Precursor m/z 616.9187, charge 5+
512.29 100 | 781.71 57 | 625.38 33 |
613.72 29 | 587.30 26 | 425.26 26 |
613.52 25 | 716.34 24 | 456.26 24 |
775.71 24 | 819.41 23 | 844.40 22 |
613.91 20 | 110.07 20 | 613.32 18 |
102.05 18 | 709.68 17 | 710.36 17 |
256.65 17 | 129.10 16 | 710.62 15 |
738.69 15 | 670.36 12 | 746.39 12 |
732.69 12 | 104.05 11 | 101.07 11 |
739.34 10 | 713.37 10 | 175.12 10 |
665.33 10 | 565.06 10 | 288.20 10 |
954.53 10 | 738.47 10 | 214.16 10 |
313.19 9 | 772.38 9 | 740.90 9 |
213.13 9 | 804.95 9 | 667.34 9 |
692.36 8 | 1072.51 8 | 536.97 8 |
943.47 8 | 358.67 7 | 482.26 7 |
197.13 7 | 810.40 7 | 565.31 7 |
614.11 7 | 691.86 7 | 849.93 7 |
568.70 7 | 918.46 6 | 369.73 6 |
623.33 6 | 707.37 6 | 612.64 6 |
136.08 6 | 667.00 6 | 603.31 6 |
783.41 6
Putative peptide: RAEVMEQVEKEIQQHYQSELISHIR [near certain, 99%]
Formula: C132H214N40O43S; Theoretical neutral mass: 3079.5509 Da; Precursor error: +2.0 ppm; Share of listed intensity explained: 77%; Backbone bonds with an ion: 18 of 24; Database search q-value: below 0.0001; Protein: 4-hydroxy-3-methylbut-2-enyl diphosphate reductase (ispH, B2UM22); Protein positions: 15-39; Taxon: Akkermansia muciniphila; Measured neutral mass: 3079.557 Da; Order taken from the database: R1-V4, K10-E11, I12-Q14
What each peak is: 175.12 y_1 | 288.20 y_2 | 425.26 y_3 | 213.13 y_3++ | 512.29 y_4 | 256.65 y_4++ | 625.38 y_5 | 313.19 y_5++ | 369.73 y_6++ | 954.53 y_8 | 623.33 y_10++ | 691.86 y_11++ | 670.36 y_16+++ | 713.37 y_17+++ | 746.39 y_18+++ | 456.26 b_4 | 587.30 b_5 | 716.34 b_6 | 358.67 b_6++ | 844.40 b_7 | 943.47 b_8 | 1072.51 b_9 | 665.33 b_11++ | 849.93 b_14++ | 918.46 b_15++ | 612.64 b_15+++ | 667.00 b_16+++ | 709.68 b_17+++ | 738.69 b_18+++ | 781.71 b_19+++ | 819.41 b_20+++ | 613.32 precursor-H2O^5 | 613.52 precursor-NH3^5 | 101.07 imm Q | 102.05 imm E | 104.05 imm M | 110.07 imm H | 136.08 imm Y | 613.72 precursor-NH3^5 isotope | 613.91 precursor-NH3^5 2nd isotope | 614.11 precursor-NH3^5 3rd isotope | 667.34 b_16+++ isotope | 692.36 y_11++ isotope

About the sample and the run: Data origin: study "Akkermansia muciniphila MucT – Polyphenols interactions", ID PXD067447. Organism(s): Akkermansia muciniphila ATCC BAA-835. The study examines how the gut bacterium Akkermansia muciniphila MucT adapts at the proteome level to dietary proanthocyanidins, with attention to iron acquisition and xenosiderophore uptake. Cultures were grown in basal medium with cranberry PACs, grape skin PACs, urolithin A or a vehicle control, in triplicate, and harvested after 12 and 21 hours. Protein cleavage by trypsin. Instrument: Orbitrap Exploris 480; fragmentation: HCD.